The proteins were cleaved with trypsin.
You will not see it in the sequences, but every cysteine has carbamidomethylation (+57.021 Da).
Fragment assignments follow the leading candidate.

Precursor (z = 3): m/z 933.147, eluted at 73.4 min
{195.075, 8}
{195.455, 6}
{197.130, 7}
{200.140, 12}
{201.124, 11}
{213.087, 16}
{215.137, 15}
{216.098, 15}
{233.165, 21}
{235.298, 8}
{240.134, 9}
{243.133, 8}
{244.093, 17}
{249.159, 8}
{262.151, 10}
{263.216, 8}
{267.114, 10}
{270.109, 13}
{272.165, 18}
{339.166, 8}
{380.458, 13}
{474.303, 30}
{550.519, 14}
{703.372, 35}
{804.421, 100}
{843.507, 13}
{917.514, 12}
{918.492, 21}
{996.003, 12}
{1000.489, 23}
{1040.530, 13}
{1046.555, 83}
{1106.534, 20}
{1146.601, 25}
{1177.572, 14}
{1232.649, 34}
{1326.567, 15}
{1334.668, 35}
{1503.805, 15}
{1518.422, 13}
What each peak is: 262.151 (y2 +SR) | 474.303 (y4 +VI) | 703.372 (y6 +ND) | 804.421 (y7 +T) | 917.514 (y8 +I) | 1046.555 (y9 +E) | 1232.649 (y11 +SV) | 1503.805 (y14 +AVT) | 233.165 (a2) | 197.130 (IT-H2O internal) | 201.124 (TV internal) | 215.137 (IT internal) | 216.098 (NT internal) | 243.133 (EI internal)
Proposed peptides:
- IFNTYGPTEATVAVTSVEITNDVISR - 90%
Theoretical neutral mass: 2796.4182 Da; Matched intensity: 52%; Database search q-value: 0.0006; Residues whose order the peaks leave open: I1-V12, A13-T15, S16-V17, N21-D22, V23-I24, S25-R26